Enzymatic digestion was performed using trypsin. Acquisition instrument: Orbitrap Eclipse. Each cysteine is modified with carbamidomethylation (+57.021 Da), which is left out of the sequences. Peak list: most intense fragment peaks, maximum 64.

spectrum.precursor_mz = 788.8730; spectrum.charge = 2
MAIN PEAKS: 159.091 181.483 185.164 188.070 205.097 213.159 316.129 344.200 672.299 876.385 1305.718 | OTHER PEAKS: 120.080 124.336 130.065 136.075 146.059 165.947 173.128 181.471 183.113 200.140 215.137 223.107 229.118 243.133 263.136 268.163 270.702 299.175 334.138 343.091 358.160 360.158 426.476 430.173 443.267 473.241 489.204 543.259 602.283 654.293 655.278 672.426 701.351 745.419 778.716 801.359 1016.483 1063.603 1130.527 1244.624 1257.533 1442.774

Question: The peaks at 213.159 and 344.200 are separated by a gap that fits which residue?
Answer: Peak-to-peak difference 131.041; matches methionine (M), residue mass 131.040.

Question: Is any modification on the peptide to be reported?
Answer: The answer is no.

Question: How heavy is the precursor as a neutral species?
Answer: The value is 1575.731 Da, the product of (m/z − 1.00728) and 2.

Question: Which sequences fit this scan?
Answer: VLMVEEPSMNLEW, 0.99

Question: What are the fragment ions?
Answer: 205.097 y1, 334.138 y2, 876.385 y7, 213.159 b2, 344.200 b3, 443.267 b4, 701.351 b6, 1016.483 b9, 1130.527 b10, 316.129 y2-18, 543.259 y4-18, 185.164 a2, 358.160 int VEE, 360.158 int MVE, 430.173 int PSMN, 473.241 int LMVE, 489.204 int MVEE, 672.299 int PSMNLE, 159.091 imm(W)

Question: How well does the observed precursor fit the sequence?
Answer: Error +0.1 ppm vs. calculated m/z 788.8729.